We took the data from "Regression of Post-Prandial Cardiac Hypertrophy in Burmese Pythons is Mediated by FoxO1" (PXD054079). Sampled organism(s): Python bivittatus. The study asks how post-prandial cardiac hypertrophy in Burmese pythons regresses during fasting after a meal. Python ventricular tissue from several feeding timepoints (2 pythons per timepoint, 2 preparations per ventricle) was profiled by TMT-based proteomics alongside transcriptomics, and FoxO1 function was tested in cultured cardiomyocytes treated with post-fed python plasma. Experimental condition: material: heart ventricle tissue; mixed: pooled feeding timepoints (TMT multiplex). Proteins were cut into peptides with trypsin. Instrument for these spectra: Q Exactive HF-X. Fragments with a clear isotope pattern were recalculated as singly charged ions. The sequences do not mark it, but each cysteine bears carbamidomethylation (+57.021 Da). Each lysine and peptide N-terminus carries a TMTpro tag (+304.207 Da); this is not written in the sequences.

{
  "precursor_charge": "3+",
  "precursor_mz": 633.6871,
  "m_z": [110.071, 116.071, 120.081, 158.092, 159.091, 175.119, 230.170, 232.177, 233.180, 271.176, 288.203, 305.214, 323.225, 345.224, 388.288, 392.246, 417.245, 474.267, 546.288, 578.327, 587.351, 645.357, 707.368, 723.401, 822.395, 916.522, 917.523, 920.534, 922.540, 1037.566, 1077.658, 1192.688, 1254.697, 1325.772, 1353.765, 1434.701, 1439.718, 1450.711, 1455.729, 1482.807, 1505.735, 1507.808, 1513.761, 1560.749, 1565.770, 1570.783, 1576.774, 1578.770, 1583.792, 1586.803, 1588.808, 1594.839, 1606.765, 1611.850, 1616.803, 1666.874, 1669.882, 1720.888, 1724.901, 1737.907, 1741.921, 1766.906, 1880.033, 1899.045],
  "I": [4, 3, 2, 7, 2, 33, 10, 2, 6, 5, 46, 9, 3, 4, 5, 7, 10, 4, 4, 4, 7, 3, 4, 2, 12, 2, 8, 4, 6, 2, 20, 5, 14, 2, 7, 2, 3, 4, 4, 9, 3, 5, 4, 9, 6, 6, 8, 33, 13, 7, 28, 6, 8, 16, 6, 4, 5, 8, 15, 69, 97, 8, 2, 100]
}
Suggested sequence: SWEDKVEELR
Confidence: secure, 99%
PTMs: only the fixed ones
Calculated mass: 1898.0395 Da
Intensity explained: 43%
Bond coverage: 9 of 9
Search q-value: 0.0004
Taxon: Python bivittatus
Precursor neutral mass: 1898.039 Da
Order taken from the database: none
Annotated peaks:
1899.05	p
288.20	y2
175.12	y1
1077.66	y6
1611.85	b8
1254.70	b5
822.40	b4
417.25	y3
1482.81	b7
305.21	tag ion
158.09	y1-NH3
392.25	b1
1353.77	b6
271.18	y2-NH3
1192.69	y7
1507.81	y9
707.37	b3
546.29	y4
578.33	b2
645.36	y5
1325.77	a6
159.09	W immonium